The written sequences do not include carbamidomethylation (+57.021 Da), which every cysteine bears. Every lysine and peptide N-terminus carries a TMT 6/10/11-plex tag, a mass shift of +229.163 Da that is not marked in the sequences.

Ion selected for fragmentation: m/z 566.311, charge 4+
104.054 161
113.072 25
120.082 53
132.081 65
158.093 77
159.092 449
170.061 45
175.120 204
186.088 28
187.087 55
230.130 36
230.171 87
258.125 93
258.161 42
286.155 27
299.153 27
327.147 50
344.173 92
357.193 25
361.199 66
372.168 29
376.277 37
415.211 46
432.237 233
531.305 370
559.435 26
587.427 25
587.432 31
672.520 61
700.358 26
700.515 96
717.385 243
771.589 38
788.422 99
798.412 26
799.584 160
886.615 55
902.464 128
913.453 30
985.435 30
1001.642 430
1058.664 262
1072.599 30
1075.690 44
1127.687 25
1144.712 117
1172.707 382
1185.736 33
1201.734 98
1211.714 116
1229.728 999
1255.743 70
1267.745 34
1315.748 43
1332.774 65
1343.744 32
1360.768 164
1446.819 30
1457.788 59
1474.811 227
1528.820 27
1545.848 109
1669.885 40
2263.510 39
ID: KIVSDGNGMNAWVAWR (99%)
Mods: only the fixed ones; Elemental formula: C96[13C]8H162N26[15N]2O26S; Calculated monoisotopic mass: 2261.2145 Da; Bond coverage: 15 of 15; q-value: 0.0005; From protein: Lysozyme C (LYZ, P00698); Neutral mass: 2261.215 Da; Stretches of unproven order: none
What each peak is:
1229.73 b8
159.09 imm W
1001.64 b5
1172.71 b7
531.31 y4
1058.66 b6
717.39 y5
432.24 y3
1474.81 b10
175.12 y1
1360.77 b9
104.05 imm M
799.58 b3
902.46 y7
1144.71 a7
1211.71 b8-H2O
1545.85 b11
788.42 y6
1201.73 a8
700.52 b2
258.13 AW internal
344.17 y2-NH3
230.17 tag ion
158.09 y1-NH3
361.20 y2
1332.77 a9
672.52 a2
1457.79 b10-NH3
886.62 b4
415.21 y3-NH3
258.16 WV-CO internal
771.59 a3
230.13 AW-CO internal
1343.74 b9-NH3
1446.82 a10
372.17 NAW internal
186.09 NA internal
286.16 WV internal
1528.82 b11-NH3
559.44 a1
700.36 y5-NH3
357.19 AWV internal
587.43 b1

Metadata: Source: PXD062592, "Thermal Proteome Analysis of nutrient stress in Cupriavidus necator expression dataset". The sample was prepared from Cupriavidus necator H16. The sample: strain: H16; material: cells. Digested with trypsin. Acquisition instrument: Q Exactive. Processing: isotope clusters collapsed and converted to charge 1; other peaks left as measured.